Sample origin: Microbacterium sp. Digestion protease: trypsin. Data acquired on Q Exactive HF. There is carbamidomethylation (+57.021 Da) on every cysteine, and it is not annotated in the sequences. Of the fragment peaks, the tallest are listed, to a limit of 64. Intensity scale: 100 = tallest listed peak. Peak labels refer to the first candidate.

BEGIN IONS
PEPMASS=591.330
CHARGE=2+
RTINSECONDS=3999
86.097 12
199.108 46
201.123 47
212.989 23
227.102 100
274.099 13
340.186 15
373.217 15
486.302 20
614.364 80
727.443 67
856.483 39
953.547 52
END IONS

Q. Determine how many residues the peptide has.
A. Residue count: 11.

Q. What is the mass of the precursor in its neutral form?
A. Subtract 1.00728 from the m/z and multiply the result by 2: 1180.645 Da.

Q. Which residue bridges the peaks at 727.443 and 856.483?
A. The match is glutamate (E): gap 129.040, residue mass 129.043.

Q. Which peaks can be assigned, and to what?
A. 86.097 (L/I immonium); 199.108 (internal PT); 201.123 (a2); 227.102 (internal PE); 340.186 (internal PEI); 373.217 (y3); 486.302 (y4); 614.364 (y6); 727.443 (y7); 856.483 (y8); 953.547 (y9)

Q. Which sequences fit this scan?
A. EVPEIGALPTR
Match confidence: 0.99
Alternatives: -

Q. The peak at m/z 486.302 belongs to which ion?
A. The peak at m/z 486.302 is assigned to y4, which represents the last 4 residues (LPTR), charge 1+.

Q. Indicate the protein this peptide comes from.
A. Cell division protein FtsK (MLI01_16240, A0A4Y4B7H6, Microbacterium maritypicum), residues 1272 to 1282; the same sequence is also encoded elsewhere (other genes: 1).

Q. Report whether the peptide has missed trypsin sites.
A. Missed sites: 0.

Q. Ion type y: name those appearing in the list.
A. y3, y4, y6, y7, y8 and y9.